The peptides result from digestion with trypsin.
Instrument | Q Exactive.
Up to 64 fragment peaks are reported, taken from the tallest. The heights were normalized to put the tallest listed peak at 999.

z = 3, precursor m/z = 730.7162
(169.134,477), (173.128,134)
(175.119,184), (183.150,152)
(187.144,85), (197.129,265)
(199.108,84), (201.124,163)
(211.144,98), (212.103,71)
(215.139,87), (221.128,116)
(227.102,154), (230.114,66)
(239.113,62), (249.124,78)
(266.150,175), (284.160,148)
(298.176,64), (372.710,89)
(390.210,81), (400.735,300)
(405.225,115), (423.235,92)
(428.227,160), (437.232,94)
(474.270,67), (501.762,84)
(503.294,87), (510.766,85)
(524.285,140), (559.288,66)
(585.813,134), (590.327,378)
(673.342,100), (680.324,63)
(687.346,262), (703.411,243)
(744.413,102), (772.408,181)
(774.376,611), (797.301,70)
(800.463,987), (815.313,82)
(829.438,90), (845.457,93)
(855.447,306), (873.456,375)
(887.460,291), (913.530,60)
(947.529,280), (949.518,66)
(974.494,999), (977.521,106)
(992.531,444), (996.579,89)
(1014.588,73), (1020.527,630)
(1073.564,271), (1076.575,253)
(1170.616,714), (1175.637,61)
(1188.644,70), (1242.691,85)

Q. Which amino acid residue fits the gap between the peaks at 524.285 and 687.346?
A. The gap comes to 163.061. The residue that fits is tyrosine (Y), residue mass 163.063.

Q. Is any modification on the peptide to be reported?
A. No modifications to list.

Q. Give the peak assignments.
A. y1 (175.119); y3 (423.235); y4 (524.285); y5 (687.346); y6 (774.376); y7 (887.460); y8 (974.494); y9 (1073.564); y10 (1170.616); y10++ (585.813); b2 (249.124); b3 (405.225); b7 (673.342); b8 (772.408); b9 (873.456); b9++ (437.232); b10 (1020.527); b10++ (510.766); b9-H2O (855.447); b9-H2O++ (428.227); b10-H2O++ (501.762); a2 (221.128); a8 (744.413); a9 (845.457); a10 (992.531); internal PV-CO (169.134); internal VT-CO (173.128); internal PV (197.129); internal VT (201.124); internal PGG (212.103); internal PVS-H2O (266.150); internal PVS (284.160)

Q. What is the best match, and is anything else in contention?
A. TFRPGGGVTFPVSLSYTFTR [very high, 99%]
Probable second peptide in the scan: IKDITLTGATVEFPLSITNR/3 at m/z 730.41, with y3 (390.210); y4 (503.294); y5 (590.327); y6 (703.411); y7 (800.463); b9 (913.530); y8 (947.529); b10 (1014.588); y9 (1076.575); y10 (1175.637); b12 (1242.691)